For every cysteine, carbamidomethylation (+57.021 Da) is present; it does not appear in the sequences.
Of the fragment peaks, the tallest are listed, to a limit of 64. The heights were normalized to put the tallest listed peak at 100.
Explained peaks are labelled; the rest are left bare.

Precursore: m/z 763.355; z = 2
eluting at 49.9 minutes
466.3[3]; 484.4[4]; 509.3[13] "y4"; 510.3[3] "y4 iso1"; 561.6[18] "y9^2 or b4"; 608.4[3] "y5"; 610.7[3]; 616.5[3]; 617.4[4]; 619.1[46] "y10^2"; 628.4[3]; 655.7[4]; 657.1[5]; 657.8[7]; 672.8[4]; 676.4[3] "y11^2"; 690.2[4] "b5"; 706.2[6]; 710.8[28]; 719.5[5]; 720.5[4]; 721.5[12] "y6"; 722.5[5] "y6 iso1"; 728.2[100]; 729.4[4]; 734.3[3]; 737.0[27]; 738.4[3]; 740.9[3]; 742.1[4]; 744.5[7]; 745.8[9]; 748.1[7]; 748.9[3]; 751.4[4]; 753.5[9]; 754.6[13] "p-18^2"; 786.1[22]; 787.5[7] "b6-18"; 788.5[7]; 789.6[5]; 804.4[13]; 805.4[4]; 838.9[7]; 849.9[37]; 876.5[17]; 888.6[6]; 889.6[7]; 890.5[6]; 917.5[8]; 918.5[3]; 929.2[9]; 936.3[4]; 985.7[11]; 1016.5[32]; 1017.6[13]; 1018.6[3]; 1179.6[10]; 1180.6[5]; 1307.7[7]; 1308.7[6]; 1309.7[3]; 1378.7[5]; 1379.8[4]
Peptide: (+43.01)-MDDREDLVYQAK
Reliability: good
Calculated monoisotopic mass: 1524.6879 Da | Intensity explained: 20% | Bonds covered: 6 of 11 | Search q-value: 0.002 | Observed mass: 1524.695 Da

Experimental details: The sample comes from Mus musculus. The digestion used trypsin. Fragmentation was carried out by CID, with LTQ Orbitrap Elite as the instrument. Low-resolution MS/MS; allow 0.5 m/z on fragment masses.